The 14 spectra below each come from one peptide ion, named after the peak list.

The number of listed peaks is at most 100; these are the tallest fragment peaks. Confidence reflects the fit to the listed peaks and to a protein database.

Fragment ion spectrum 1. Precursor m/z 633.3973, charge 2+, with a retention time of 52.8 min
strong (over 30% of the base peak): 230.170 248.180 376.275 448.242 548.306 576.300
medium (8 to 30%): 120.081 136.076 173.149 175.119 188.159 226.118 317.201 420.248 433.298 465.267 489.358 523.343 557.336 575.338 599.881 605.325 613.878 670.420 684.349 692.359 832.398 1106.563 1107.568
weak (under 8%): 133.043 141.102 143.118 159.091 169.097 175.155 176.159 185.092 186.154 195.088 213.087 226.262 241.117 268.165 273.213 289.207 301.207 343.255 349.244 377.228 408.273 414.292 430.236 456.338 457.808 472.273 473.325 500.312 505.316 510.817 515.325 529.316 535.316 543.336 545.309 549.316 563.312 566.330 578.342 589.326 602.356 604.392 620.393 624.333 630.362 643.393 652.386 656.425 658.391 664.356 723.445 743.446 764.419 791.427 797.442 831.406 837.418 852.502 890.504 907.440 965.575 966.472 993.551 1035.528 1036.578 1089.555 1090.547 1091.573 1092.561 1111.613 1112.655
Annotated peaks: 376.275 (y1 +K[TMT6plex]) | 523.343 (y2 +F) | 852.502 (y5 +ESI) | 965.575 (y6 +L) | 301.207 (b1 +[TMT6plex]-A) | 414.292 (b2 +L) | 543.336 (b3 +E) | 630.362 (b4 +S) | 743.446 (b5 +I) | 890.504 (b6 +F) | 273.213 (a1) | 120.081 (imm. F) | 230.170 (whole tag)
Interpretation: [TMT6plex]-ALESIFK[TMT6plex]
Posterior probability: 0.90
Protein: Dedicator of cytokinesis protein 1 (DOCK1, Q14185)
Location: 741-747

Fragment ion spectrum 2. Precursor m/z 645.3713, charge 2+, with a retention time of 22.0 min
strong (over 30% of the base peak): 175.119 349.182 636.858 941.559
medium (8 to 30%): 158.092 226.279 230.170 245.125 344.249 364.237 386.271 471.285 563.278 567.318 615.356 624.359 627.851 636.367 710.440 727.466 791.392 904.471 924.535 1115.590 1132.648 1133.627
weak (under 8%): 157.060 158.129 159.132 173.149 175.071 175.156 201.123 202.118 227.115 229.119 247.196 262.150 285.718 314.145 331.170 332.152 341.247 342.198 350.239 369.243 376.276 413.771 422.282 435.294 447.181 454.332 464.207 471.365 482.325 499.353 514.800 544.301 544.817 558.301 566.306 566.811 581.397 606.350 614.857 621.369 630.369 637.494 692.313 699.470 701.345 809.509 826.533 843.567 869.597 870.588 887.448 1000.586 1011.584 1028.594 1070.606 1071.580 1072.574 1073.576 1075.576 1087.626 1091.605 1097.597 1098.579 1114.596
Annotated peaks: 175.119 (y1 +R) | 262.150 (y2 +S) | 349.182 (y3 +S) | 464.207 (y4 +D) | 563.278 (y5 +V) | 791.392 (y7 +VE) | 904.471 (y8 +L) | 386.271 (b1 +[TMT6plex]-R) | 499.353 (b2 +L) | 727.466 (b4 +VE) | 364.237 (b4^2+) | 826.533 (b5 +V) | 413.771 (b5^2+) | 941.559 (b6 +D) | 471.285 (b6^2+) | 1028.594 (b7 +S) | 514.800 (b7^2+) | 158.092 (y1-NH3) | 245.125 (y2-NH3) | 331.170 (y3-H2O) | 332.152 (y3-NH3) | 447.181 (y4-NH3) | 887.448 (y8-NH3) | 482.325 (b2-NH3) | 581.397 (b3-NH3) | 710.440 (b4-NH3) | 809.509 (b5-NH3) | 924.535 (b6-NH3) | 471.365 (a2) | 699.470 (a4) | 636.367 (precursor-H2O^2+) | 636.858 (precursor-NH3^2+) | 157.060 (int(SS-H2O)) | 175.071 (int(SS)) | 201.123 (int(VE-CO)) | 229.119 (int(VE)) | 230.170 (whole tag)
Interpretation: [TMT6plex]-RLVEVDSSR
Posterior probability: 0.99
Protein: Lamin-B2 (LMNB2, Q03252)
Location: 240-248

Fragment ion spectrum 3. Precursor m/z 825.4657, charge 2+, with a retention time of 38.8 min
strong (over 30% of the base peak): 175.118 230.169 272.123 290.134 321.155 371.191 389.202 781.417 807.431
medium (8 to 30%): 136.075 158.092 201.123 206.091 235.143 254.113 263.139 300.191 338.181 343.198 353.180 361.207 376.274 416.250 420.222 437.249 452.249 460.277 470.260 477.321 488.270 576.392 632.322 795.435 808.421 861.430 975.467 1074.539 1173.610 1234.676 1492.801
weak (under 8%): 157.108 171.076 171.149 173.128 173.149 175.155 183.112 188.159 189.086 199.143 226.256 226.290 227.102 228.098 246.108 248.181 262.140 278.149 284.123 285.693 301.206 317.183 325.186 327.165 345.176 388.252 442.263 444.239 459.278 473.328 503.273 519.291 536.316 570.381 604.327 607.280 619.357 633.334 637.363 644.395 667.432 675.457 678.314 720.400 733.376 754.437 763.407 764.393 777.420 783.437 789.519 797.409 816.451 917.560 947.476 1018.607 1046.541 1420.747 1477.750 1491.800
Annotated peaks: 376.274 (y1 +K[TMT6plex]) | 477.321 (y2 +T) | 576.392 (y3 +V) | 675.457 (y4 +V) | 917.560 (y6 +QN) | 459.278 (y6^2+) | 1018.607 (y7 +T) | 1234.676 (y9 +SE) | 416.250 (b1 +[TMT6plex]-W) | 503.273 (b2 +S) | 632.322 (b3 +E) | 733.376 (b4 +T) | 861.430 (b5 +Q) | 975.467 (b6 +N) | 1074.539 (b7 +V) | 1173.610 (b8 +V) | 388.252 (a1) | 604.327 (a3) | 947.476 (a6) | 1046.541 (a7) | 816.451 (precursor-H2O^2+) | 230.169 (whole tag)
Interpretation: [TMT6plex]-WSETQNVVTK[TMT6plex]
Posterior probability: 0.90
Protein: Coiled-coil domain-containing protein 43 (CCDC43, Q96MW1)
Location: 84-93

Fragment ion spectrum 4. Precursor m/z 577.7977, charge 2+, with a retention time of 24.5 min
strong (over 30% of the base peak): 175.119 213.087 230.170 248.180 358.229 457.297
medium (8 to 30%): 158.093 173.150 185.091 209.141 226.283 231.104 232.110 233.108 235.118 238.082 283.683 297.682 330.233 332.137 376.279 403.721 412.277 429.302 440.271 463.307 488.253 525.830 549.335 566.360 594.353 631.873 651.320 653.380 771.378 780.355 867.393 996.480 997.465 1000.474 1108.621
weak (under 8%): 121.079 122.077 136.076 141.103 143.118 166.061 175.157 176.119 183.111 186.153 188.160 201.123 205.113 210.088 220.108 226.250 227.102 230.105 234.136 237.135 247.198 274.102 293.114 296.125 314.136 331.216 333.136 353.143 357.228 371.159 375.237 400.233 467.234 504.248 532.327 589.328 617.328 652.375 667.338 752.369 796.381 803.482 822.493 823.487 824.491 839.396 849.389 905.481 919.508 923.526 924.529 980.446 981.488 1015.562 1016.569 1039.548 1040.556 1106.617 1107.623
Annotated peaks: 175.119 (y1 +R) | 375.237 (y3 +SL) | 667.338 (y5 +YE) | 796.381 (y6 +E) | 488.253 (b2 +[TMT6plex]-EE) | 651.320 (b3 +Y) | 780.355 (b4 +E) | 867.393 (b5 +S) | 158.093 (y1-NH3) | 357.228 (y3-H2O) | 849.389 (b5-H2O) | 331.216 (a1) | 752.369 (a4) | 839.396 (a5) | 136.076 (imm. Y) | 230.170 (whole tag)
Interpretation: [TMT6plex]-EEYESLR
Posterior probability: 0.90
Protein: E3 ubiquitin-protein ligase RNF169 (RNF169, Q8NCN4)
Location: 185-191

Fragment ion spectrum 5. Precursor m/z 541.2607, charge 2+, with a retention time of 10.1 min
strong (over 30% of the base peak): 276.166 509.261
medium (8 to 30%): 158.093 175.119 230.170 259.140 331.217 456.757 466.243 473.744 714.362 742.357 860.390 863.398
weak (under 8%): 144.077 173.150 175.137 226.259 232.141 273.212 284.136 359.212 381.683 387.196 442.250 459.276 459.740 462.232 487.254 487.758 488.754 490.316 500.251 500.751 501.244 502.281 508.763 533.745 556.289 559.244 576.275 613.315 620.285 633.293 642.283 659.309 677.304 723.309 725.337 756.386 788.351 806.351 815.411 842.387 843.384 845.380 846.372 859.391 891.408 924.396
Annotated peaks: 175.119 (y1 +R) | 276.166 (y2 +T) | 462.232 (y4 +GE) | 576.275 (y5 +N) | 723.309 (y6 +M[Oxidation]) | 359.212 (b1 +[TMT6plex]-E) | 620.285 (b3 +M[Oxidation]N) | 677.304 (b4 +G) | 806.351 (b5 +E) | 158.093 (y1-NH3) | 259.140 (y2-NH3) | 387.196 (y3-H2O) | 559.244 (y5-NH3) | 442.250 (b2-CH4SO) | 556.289 (b3-CH4SO) | 613.315 (b4-CH4SO) | 659.309 (b4-H2O) | 742.357 (b5-CH4SO) | 788.351 (b5-H2O) | 331.217 (a1) | 509.261 (precursor-CH4SO^2+) | 230.170 (whole tag)
Interpretation: [TMT6plex]-EM[Oxidation]NGETR
Posterior probability: 0.99
Protein: Nucleolar RNA helicase 2 (DDX21, Q9NR30)
Location: 138-144

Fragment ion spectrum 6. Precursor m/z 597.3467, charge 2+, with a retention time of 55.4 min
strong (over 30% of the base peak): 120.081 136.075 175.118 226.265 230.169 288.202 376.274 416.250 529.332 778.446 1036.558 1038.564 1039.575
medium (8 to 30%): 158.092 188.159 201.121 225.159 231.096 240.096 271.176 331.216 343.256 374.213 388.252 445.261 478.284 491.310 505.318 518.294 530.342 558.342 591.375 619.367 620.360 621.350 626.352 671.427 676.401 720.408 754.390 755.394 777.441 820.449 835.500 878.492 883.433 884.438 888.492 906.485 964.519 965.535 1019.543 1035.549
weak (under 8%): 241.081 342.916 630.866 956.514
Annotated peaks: 175.118 (y1 +R) | 288.202 (y2 +I) | 518.294 (y4 +TE) | 778.446 (y6 +LF) | 416.250 (b1 +[TMT6plex]-W) | 529.332 (b2 +L) | 676.401 (b3 +F) | 777.441 (b4 +T) | 906.485 (b5 +E) | 158.092 (y1-NH3) | 271.176 (y2-NH3) | 388.252 (a1) | 878.492 (a5) | 120.081 (imm. F) | 230.169 (whole tag)
Interpretation: [TMT6plex]-WLFTEIR
Posterior probability: 0.99
Protein: Lipopolysaccharide-responsive and beige-like anchor protein (LRBA, P50851)
Location: 2133-2139

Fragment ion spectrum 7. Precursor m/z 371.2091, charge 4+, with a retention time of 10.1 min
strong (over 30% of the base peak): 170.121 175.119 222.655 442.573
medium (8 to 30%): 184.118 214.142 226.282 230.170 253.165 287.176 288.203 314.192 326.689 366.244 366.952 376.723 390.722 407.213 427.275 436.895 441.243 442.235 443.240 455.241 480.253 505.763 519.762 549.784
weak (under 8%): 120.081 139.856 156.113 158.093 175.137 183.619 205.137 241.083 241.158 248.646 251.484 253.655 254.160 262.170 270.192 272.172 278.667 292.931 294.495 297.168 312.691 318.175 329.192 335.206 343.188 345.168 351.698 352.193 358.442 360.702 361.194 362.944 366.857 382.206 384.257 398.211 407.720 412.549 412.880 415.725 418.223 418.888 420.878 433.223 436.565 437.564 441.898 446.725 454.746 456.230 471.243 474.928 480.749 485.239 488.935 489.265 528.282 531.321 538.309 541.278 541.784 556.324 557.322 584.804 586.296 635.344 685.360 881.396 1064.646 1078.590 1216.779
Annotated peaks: 175.119 (y1 +R) | 222.655 (y3^2+ +LR) | 287.176 (y4^2+ +E) | 351.698 (y5^2+ +E) | 415.725 (y6^2+ +Q) | 480.253 (y7^2+ +E) | 184.118 (b1^2+ +[TMT6plex]-H) | 262.170 (b2^2+ +R) | 326.689 (b3^2+ +E) | 390.722 (b4^2+ +Q) | 455.241 (b5^2+ +E) | 519.762 (b6^2+ +E) | 436.565 (b8^3+ +LR) | 158.093 (y1-NH3) | 314.192 (y2-NH3) | 427.275 (y3-NH3) | 214.142 (y3-NH3^2+) | 556.324 (y4-NH3) | 278.667 (y4-NH3^2+) | 685.360 (y5-NH3) | 343.188 (y5-NH3^2+) | 407.213 (y6-NH3^2+) | 471.243 (y7-H2O^2+) | 549.784 (y8-NH3^2+) | 253.165 (b2-H2O^2+) | 253.655 (b2-NH3^2+) | 635.344 (b3-NH3) | 318.175 (b3-NH3^2+) | 382.206 (b4-NH3^2+) | 446.725 (b5-NH3^2+) | 366.952 (precursor-NH3^4+) | 270.192 (int(LR)) | 230.170 (whole tag)
Interpretation: [TMT6plex]-HREQEELRR
Posterior probability: 0.99
Protein: Paraspeckle component 1 (PSPC1, Q8WXF1)
Location: 366-374

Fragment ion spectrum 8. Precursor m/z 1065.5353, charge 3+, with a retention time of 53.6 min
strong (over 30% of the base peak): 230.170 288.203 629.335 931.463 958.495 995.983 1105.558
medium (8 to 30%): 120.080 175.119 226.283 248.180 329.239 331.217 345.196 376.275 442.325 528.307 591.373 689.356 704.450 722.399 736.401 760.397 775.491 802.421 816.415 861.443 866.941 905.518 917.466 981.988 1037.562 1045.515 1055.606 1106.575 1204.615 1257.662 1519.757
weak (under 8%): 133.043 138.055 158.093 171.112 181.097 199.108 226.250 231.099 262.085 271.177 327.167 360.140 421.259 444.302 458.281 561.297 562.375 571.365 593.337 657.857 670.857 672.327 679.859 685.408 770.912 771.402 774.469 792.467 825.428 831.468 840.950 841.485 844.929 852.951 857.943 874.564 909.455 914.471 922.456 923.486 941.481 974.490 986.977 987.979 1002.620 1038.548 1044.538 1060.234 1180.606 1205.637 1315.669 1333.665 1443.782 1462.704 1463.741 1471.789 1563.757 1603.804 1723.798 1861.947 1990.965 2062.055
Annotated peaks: 175.119 (y1 +R) | 288.203 (y2 +L) | 561.297 (y5 +GTD) | 689.356 (y7 +GA) | 760.397 (y8 +A) | 861.443 (y9 +T) | 958.495 (y10 +P) | 1105.558 (y11 +F) | 1204.615 (y12 +V) | 1333.665 (y13 +E) | 1462.704 (y14 +E) | 1563.757 (y15 +T) | 1723.798 (y16 +C[Carbamidomethyl]) | 345.196 (b1 +[TMT6plex]-D) | 458.281 (b2 +L) | 571.365 (b3 +L) | 685.408 (b4 +N) | 421.259 (b5^2+ +R) | 1055.606 (b7 +VD) | 528.307 (b7^2+) | 1257.662 (b9 +SD) | 629.335 (b9^2+) | 679.859 (b10^2+ +T) | 1471.789 (b11 +L) | 736.401 (b11^2+) | 816.415 (b12^2+ +C[Carbamidomethyl]) | 866.941 (b13^2+ +T) | 931.463 (b14^2+ +E) | 1990.965 (b15 +E) | 995.983 (b15^2+) | 1045.515 (b16^2+ +V) | 158.093 (y1-NH3) | 271.177 (y2-NH3) | 672.327 (y7-NH3) | 1315.669 (y13-H2O) | 670.857 (b10-H2O^2+) | 857.943 (b13-H2O^2+) | 922.456 (b14-H2O^2+) | 986.977 (b15-H2O^2+) | 171.112 (int(PT-CO)) | 181.097 (int(PT-H2O)) | 199.108 (int(PT)) | 231.099 (int(TE)) | 262.085 (int(C[Carbamidomethyl]T)) | 327.167 (int(PTAG)) | 360.140 (int(TEE)) | 120.080 (imm. F) | 133.043 (imm. C(cam)) | 230.170 (whole tag)
Interpretation: [TMT6plex]-DLLNRVDSDTLC[Carbamidomethyl]TEEVFPTAGAGTDLR
Posterior probability: 0.99
Protein: NADH-ubiquinone oxidoreductase 75 kDa subunit, mitochondrial (NDUFS1, P28331)
Location: 356-382

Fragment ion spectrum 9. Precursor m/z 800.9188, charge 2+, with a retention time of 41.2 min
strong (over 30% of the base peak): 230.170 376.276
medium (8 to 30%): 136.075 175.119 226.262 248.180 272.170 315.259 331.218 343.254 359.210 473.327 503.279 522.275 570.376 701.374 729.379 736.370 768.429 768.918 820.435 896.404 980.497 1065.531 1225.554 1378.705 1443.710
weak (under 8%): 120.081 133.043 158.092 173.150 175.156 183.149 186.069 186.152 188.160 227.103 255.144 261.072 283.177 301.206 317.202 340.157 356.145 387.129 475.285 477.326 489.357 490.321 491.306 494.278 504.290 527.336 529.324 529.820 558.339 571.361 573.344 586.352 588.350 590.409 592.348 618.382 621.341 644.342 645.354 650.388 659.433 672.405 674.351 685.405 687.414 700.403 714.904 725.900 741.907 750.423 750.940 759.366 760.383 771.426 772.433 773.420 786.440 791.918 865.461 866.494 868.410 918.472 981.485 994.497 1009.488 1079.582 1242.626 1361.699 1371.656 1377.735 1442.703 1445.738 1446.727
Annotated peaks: 376.276 (y1 +K[TMT6plex]) | 491.306 (y2 +D) | 592.348 (y3 +T) | 865.461 (y5 +C[Carbamidomethyl]L) | 980.497 (y6 +D) | 1242.626 (y8 +YV) | 359.210 (b1 +[TMT6plex]-E) | 522.275 (b2 +Y) | 621.341 (b3 +V) | 736.370 (b4 +D) | 896.404 (b5 +C[Carbamidomethyl]) | 1009.488 (b6 +L) | 1225.554 (b8 +TD) | 687.414 (y4-H2O) | 331.218 (a1) | 494.278 (a2) | 868.410 (a5) | 981.485 (a6) | 791.918 (precursor-H2O^2+) | 133.043 (imm. C(cam)) | 136.075 (imm. Y) | 230.170 (whole tag)
Interpretation: [TMT6plex]-EYVDC[Carbamidomethyl]LTDK[TMT6plex]
Posterior probability: 0.99
Protein: Interferon-related developmental regulator 2 (IFRD2, Q12894)
Location: 79-87

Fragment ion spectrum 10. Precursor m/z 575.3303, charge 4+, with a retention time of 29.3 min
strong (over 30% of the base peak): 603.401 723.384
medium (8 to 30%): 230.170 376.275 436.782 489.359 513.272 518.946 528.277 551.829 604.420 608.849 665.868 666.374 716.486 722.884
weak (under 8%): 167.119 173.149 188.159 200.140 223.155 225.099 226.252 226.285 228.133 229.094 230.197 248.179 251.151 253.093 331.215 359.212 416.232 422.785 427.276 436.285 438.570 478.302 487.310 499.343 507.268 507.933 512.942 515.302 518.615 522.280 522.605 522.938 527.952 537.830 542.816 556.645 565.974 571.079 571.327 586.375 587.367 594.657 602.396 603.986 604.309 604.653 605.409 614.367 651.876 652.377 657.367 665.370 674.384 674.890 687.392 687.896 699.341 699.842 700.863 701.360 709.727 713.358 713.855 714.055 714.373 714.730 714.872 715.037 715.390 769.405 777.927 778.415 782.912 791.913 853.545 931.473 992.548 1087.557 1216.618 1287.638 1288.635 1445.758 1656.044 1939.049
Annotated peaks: 376.275 (y1 +K[TMT6plex]) | 489.359 (y2 +L) | 603.401 (y3 +N) | 716.486 (y4 +I) | 853.545 (y5 +H) | 427.276 (y5^2+) | 359.212 (b1 +[TMT6plex]-E) | 416.232 (b2 +G) | 515.302 (b3 +V) | 436.782 (b4^2+ +K[TMT6plex]) | 487.310 (b5^2+ +T) | 551.829 (b6^2+ +E) | 608.849 (b7^2+ +N) | 665.868 (b8^2+ +N) | 1445.758 (b9 +D) | 723.384 (b9^2+) | 791.913 (b10^2+ +H) | 528.277 (b10^3+) | 565.974 (b11^3+ +I) | 603.986 (b12^3+ +N) | 586.375 (y3-NH3) | 478.302 (b5-H2O^2+) | 714.373 (b9-H2O^2+) | 714.872 (b9-NH3^2+) | 782.912 (b10-H2O^2+) | 331.215 (a1) | 200.140 (int(IN-CO)) | 223.155 (int(HI-CO)) | 225.099 (int(DH-CO)) | 228.133 (int(IN)) | 229.094 (int(NN)) | 251.151 (int(HI)) | 253.093 (int(DH)) | 230.170 (whole tag) | 666.374 (b8^2+ isotope)
Interpretation: [TMT6plex]-EGVK[TMT6plex]TENNDHINLK[TMT6plex]
Posterior probability: 0.99
Protein: Small ubiquitin-related modifier 2 (SUMO2, P61956)
Location: 8-21

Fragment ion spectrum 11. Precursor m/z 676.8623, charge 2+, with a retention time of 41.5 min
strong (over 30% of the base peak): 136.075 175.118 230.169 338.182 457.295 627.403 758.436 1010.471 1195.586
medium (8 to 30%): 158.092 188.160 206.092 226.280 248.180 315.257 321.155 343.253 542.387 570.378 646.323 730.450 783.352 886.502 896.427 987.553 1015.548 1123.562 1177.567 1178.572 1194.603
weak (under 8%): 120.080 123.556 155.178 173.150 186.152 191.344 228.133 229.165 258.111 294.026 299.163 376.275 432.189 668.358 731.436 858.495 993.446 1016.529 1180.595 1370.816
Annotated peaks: 175.118 (y1 +R) | 338.182 (y2 +Y) | 783.352 (y6) | 896.427 (y7 +L) | 1010.471 (y8 +N) | 343.253 (b1 +[TMT6plex]-L) | 457.295 (b2 +N) | 570.378 (b3 +L) | 627.403 (b4 +G) | 758.436 (b5 +M) | 886.502 (b6 +Q) | 1015.548 (b7 +E) | 158.092 (y1-NH3) | 321.155 (y2-NH3) | 993.446 (y8-NH3) | 315.257 (a1) | 542.387 (a3) | 730.450 (a5) | 987.553 (a7) | 668.358 (precursor-NH3^2+) | 228.133 (int(NL)) | 136.075 (imm. Y) | 230.169 (whole tag)
Interpretation: [TMT6plex]-LNLGMQEYR
Posterior probability: 0.99
Protein: Lysine-specific demethylase 9 (RSBN1, Q5VWQ0)
Location: 320-328

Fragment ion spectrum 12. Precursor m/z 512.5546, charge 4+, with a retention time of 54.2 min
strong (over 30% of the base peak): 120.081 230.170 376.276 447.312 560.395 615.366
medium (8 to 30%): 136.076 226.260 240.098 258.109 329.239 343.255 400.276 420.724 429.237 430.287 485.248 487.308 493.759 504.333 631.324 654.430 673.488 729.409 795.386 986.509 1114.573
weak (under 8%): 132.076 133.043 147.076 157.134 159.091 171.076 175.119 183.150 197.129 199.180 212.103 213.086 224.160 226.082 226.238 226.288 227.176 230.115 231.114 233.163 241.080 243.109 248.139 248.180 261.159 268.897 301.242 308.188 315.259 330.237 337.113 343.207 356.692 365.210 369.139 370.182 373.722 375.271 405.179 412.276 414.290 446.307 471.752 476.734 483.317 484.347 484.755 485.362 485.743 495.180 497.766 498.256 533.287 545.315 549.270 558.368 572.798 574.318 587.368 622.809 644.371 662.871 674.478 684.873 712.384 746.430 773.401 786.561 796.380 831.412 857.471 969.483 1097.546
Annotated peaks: 376.276 (y1 +K[TMT6plex]) | 447.312 (y2 +A) | 224.160 (y2^2+) | 560.395 (y3 +L) | 673.488 (y4 +L) | 786.561 (y5 +L) | 329.239 (b1 +[TMT6plex]-V) | 430.287 (b2 +T) | 487.308 (b3 +G) | 615.366 (b4 +Q) | 729.409 (b5 +N) | 857.471 (b6 +Q) | 986.509 (b7 +E) | 1114.573 (b8 +Q) | 412.276 (b2-H2O) | 712.384 (b5-NH3) | 969.483 (b7-NH3) | 1097.546 (b8-NH3) | 301.242 (a1) | 587.368 (a4) | 199.180 (int(LL-CO)) | 227.176 (int(LL)) | 230.115 (int(QE-CO)) | 233.163 (int(FL-CO)) | 240.098 (int(QE-H2O)) | 243.109 (int(QN)) | 258.109 (int(QE)) | 261.159 (int(FL)) | 405.179 (int(EQF)) | 120.081 (imm. F) | 230.170 (whole tag)
Interpretation: [TMT6plex]-VTGQNQEQFLLLAK[TMT6plex]
Posterior probability: 0.99
Protein: COP9 signalosome complex subunit 7a (COPS7A, Q9UBW8)
Location: 7-20

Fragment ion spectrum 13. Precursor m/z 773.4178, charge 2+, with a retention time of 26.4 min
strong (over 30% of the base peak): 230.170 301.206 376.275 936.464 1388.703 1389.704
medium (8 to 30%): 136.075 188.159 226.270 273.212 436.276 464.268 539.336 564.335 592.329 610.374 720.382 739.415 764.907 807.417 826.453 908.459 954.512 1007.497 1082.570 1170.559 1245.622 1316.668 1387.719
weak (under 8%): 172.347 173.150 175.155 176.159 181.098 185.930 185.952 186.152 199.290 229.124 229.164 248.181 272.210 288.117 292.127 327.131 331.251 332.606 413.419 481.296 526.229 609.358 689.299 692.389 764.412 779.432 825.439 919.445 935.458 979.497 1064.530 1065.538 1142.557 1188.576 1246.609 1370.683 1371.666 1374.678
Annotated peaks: 376.275 (y1 +K[TMT6plex]) | 539.336 (y2 +Y) | 610.374 (y3 +A) | 739.415 (y4 +E) | 826.453 (y5 +S) | 954.512 (y6 +Q) | 1082.570 (y7 +Q) | 1245.622 (y8 +Y) | 301.206 (b1 +[TMT6plex]-A) | 464.268 (b2 +Y) | 592.329 (b3 +Q) | 720.382 (b4 +Q) | 807.417 (b5 +S) | 936.464 (b6 +E) | 1007.497 (b7 +A) | 1170.559 (b8 +Y) | 1065.538 (y7-NH3) | 919.445 (b6-NH3) | 273.212 (a1) | 436.276 (a2) | 564.335 (a3) | 692.389 (a4) | 908.459 (a6) | 979.497 (a7) | 1142.557 (a8) | 764.412 (precursor-H2O^2+) | 764.907 (precursor-NH3^2+) | 288.117 (int(SEA)) | 292.127 (int(YQ)) | 136.075 (imm. Y) | 230.170 (whole tag)
Interpretation: [TMT6plex]-AYQQSEAYK[TMT6plex]
Posterior probability: 0.99
Protein: SWI/SNF-related matrix-associated actin-dependent regulator of chromatin subfamily E member 1-related (HMG20B, Q9P0W2)
Location: 136-144

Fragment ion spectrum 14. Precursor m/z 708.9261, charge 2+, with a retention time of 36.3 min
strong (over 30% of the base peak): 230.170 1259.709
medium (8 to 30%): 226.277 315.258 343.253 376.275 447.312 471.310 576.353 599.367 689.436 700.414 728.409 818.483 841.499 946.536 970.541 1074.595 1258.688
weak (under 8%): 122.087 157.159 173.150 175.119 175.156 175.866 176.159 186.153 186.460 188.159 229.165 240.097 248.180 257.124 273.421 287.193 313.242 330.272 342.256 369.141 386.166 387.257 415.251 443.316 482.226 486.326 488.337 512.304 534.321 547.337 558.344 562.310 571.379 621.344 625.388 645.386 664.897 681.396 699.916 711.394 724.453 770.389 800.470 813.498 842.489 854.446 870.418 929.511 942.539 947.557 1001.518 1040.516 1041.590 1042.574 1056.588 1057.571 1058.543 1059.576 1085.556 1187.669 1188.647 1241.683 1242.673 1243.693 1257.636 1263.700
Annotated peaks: 376.275 (y1 +K[TMT6plex]) | 447.312 (y2 +A) | 576.353 (y3 +E) | 689.436 (y4 +I) | 818.483 (y5 +E) | 946.536 (y6 +Q) | 1074.595 (y7 +Q) | 343.253 (b1 +[TMT6plex]-I) | 471.310 (b2 +Q) | 599.367 (b3 +Q) | 728.409 (b4 +E) | 841.499 (b5 +I) | 970.541 (b6 +E) | 558.344 (y3-H2O) | 800.470 (y5-H2O) | 929.511 (y6-NH3) | 1056.588 (y7-H2O) | 1057.571 (y7-NH3) | 711.394 (b4-NH3) | 315.258 (a1) | 443.316 (a2) | 571.379 (a3) | 813.498 (a5) | 942.539 (a6) | 699.916 (precursor-H2O^2+) | 700.414 (precursor-NH3^2+) | 257.124 (int(QQ)) | 386.166 (int(QQE)) | 230.170 (whole tag)
Interpretation: [TMT6plex]-IQQEIEAK[TMT6plex]
Posterior probability: 0.99
Protein: StAR-related lipid transfer protein 13 (STARD13, Q9Y3M8)
Location: 54-61

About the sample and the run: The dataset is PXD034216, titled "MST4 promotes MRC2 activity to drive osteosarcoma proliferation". The sample was obtained from Homo sapiens. Recorded for this sample: strain: SaOS-2; material: osteosarcoma cells; tmt mix: MST4 overexpression and empty vector control, three replicates each. Digest: trypsin. Peptides were fragmented with HCD and the spectra were recorded on Orbitrap Fusion.